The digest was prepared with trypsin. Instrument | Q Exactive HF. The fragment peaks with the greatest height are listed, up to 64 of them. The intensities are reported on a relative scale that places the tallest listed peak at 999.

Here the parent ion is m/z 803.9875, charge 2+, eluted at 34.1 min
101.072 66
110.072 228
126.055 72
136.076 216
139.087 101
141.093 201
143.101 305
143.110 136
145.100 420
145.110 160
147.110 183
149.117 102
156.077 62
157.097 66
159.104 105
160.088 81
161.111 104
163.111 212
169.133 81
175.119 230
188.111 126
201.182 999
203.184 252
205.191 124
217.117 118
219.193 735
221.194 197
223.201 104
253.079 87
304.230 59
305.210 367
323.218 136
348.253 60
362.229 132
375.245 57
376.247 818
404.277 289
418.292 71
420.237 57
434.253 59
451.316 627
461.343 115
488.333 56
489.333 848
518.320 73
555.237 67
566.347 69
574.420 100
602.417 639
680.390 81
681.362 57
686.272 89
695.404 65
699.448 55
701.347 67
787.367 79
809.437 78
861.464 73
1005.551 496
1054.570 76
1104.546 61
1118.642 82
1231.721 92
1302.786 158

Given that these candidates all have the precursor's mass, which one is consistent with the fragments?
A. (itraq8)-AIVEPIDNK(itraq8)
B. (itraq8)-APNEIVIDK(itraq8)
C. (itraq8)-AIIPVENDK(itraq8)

Answer: C ((itraq8)-AIIPVENDK(itraq8)). Totals of matched b and y ions: 6 for A, 4 for B and 10 for C.

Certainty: 99%
What each peak is: 451.316 -> y1; 566.347 -> y2; 680.390 -> y3; 809.437 -> y4; 1005.551 -> y6; 1118.642 -> y7; 1231.721 -> y8; 376.247 -> b1; 489.333 -> b2; 602.417 -> b3; 348.253 -> a1; 461.343 -> a2; 574.420 -> a3; 555.237 -> int(PVEND)